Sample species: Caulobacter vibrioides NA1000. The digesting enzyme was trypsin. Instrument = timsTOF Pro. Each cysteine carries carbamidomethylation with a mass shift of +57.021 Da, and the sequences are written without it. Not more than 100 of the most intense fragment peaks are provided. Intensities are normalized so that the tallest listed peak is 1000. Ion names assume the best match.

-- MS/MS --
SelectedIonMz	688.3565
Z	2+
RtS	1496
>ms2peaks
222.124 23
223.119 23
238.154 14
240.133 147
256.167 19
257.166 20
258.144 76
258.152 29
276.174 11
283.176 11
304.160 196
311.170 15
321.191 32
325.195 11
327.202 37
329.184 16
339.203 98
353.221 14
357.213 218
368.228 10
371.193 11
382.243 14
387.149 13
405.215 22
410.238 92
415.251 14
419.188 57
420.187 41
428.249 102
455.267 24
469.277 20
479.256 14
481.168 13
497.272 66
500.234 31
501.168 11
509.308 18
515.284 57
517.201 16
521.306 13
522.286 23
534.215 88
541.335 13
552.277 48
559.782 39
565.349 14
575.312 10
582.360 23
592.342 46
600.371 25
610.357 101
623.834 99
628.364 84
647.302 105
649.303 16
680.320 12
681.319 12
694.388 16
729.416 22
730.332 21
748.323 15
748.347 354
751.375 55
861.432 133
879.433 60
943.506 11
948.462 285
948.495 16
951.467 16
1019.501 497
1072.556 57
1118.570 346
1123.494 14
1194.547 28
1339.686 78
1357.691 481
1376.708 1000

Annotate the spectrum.
b2-H2O at 240.133, b2 at 258.144, y2 at 304.160, b3-H2O at 339.203, b3 at 357.213, b4-H2O at 410.238, y3 at 419.188, b4 at 428.249, b5-H2O at 497.272, b5 at 515.284, y4 at 534.215, y10++ at 559.782, a6 at 600.371, b6-H2O at 610.357, y11++ at 623.834, b6 at 628.364, y5 at 647.302, b7 at 729.416, y6-H2O at 730.332, y6 at 748.347, y7 at 861.432, y8 at 948.462, y9 at 1019.501, b10 at 1072.556, y10 at 1118.570

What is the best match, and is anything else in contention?
- EKVASITIDDER (very strong)

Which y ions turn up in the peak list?
y2, y3, y4, y5, y6, y7, y8, y9, y10 and y11.

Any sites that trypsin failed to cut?
The count is 1, after K2.